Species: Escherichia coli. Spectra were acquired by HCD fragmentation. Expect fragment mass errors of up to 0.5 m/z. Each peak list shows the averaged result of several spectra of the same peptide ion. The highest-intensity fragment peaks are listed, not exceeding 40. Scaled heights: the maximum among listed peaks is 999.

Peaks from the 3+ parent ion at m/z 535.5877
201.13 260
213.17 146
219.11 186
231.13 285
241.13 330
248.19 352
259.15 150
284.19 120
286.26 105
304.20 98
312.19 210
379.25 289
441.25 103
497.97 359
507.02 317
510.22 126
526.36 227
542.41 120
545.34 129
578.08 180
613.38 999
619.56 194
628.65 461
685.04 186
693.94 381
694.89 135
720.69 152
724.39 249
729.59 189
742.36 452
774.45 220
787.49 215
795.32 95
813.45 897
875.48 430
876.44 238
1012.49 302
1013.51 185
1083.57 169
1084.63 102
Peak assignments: 201.13 [b2-H2O], 219.11 [b2], 286.26 [y2-NH3], 497.97 [y8-H2O++], 507.02 [y8++], 542.41 [y9++], 545.34 [y4], 578.08 [y10++], 619.56 [y11-H2O++], 628.65 [y11++], 685.04 [y12-H2O++], 693.94 [y12++], 729.59 [y13++], 774.45 [y6], 813.45 [b8-H2O], 875.48 [y7], 876.44 [y7 M+1], 1012.49 [y8], 1013.51 [y8 M+1], 1083.57 [y9], 1084.63 [y9 M+1]
Ranked matches:
  FAMTAAHTNDELQR (very strong, 99%)
Molecular formula: C67H105N21O23S
Share of listed intensity explained: 54%
From protein: Dipeptidyl carboxypeptidase (dcp, P24171)
Residues: 77-90
Residues the ladder does not order: N9-D10, E11-R14